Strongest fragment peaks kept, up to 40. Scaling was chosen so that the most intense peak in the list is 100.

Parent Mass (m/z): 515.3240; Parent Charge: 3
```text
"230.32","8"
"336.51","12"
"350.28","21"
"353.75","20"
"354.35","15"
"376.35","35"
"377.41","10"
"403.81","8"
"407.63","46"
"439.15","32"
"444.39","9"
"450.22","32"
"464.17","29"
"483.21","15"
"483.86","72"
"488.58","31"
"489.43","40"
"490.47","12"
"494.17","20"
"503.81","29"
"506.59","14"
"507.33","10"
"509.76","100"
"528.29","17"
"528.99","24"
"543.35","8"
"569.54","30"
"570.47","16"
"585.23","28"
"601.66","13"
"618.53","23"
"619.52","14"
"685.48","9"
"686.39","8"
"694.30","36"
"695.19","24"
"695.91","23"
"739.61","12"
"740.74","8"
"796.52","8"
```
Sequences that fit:
- (tmt)-RALENIELK(tmt)	very high
Calculated mass: 1542.9499 Da; Explained intensity: 40%; Species: Mus musculus; Observed mass: 1542.950 Da
Peak annotations:
350.28: b4^2
376.35: y1
377.41: y1 13C
407.63: b5^2
464.17: b6^2
489.43: y2
490.47: y2 13C
509.76: parent-H2O^3
528.29: b7^2
585.23: b8^2
618.53: y3
796.52: b5-NH3

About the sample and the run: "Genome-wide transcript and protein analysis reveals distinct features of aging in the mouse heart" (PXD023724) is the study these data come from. Sample from Mus musculus. Recorded for this sample: strain: Diversity Outbred; material: heart; mixed in run: 10 mice of ages 6, 12 and 18 months, both sexes. Protein digestion was performed with trypsin. The spectra come from Orbitrap Fusion, and fragmentation was by CID. Fragment masses are of low resolution, good to about 0.5 m/z.